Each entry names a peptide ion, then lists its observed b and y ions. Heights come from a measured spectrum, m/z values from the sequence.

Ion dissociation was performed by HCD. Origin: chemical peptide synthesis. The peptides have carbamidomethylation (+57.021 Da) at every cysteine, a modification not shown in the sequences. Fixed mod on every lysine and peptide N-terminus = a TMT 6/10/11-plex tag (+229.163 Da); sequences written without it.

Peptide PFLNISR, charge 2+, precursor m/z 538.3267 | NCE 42
175.119 98 y(1)
262.151 16 y(2)
327.223 3 b(1)
474.291 67 b(2)
489.278 14 y(4)
587.375 48 b(3)
602.362 13 y(5)
701.418 100 b(4)
749.430 14 y(6)
814.502 11 b(5)

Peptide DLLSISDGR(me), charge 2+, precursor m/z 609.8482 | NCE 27
189.135 4 y(1)
246.156 100 y(2)
345.197 11 b(1)
361.183 1 y(3)
448.215 1 y(4)
458.281 5 b(2)
571.365 6 b(3)
648.331 3 y(6)
658.397 3 b(4)
761.415 2 y(7)
771.481 2 b(5)
874.499 2 y(8)
973.540 21 b(7)
1030.562 2 b(8)

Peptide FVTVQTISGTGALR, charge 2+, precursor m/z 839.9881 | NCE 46
175.119 65 y(1)
288.203 6 y(2)
377.239 100 b(1)
416.262 10 y(4)
476.307 48 b(2)
502.280 2 y(10)++
517.309 4 y(5)
574.331 6 y(6)
577.355 62 b(3)
661.363 9 y(7)
676.423 24 b(4)
774.447 6 y(8)
804.482 22 b(5)
875.495 5 y(9)
905.529 10 b(6)
1003.553 4 y(10)
1102.621 5 y(11)
1203.669 4 y(12)
1302.738 3 y(13)

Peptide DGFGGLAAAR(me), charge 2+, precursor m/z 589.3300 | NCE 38
189.135 100 y(1)
260.172 4 y(2)
331.209 4 y(3)
345.197 38 b(1)
402.219 11 b(2)
515.330 2 y(5)
549.287 8 b(3)
572.352 4 y(6)
606.308 4 b(4)
629.373 10 y(7)
663.330 25 b(5)
776.414 23 b(6)
833.463 26 y(9)
847.451 20 b(7)
918.488 17 b(8)
989.525 9 b(9)

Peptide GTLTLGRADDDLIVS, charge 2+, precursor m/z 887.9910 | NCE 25
205.118 3 y(2)
388.239 1 b(2)
464.793 2 b(7)++
500.311 2 b(8)++
501.323 2 b(3)
557.825 15 b(9)++
602.371 2 b(4)
615.338 28 b(10)++
672.852 39 b(11)++
715.455 2 b(5)
729.393 16 b(12)++
785.936 78 b(13)++
835.470 100 b(14)++
1060.527 1 y(10)

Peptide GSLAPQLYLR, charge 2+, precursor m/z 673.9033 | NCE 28
175.119 96 y(1)
287.192 18 b(1)
288.203 12 y(2)
374.224 20 b(2)
430.753 3 y(7)++
451.266 6 y(3)
487.308 33 b(3)
530.811 11 y(9)++
558.345 100 b(4)
564.350 6 y(4)
655.398 6 b(5)
783.456 36 b(6)
789.462 44 y(6)
860.499 21 y(7)
896.540 26 b(7)
973.583 10 y(8)
1059.604 16 b(8)
1060.615 14 y(9)
1172.688 22 b(9)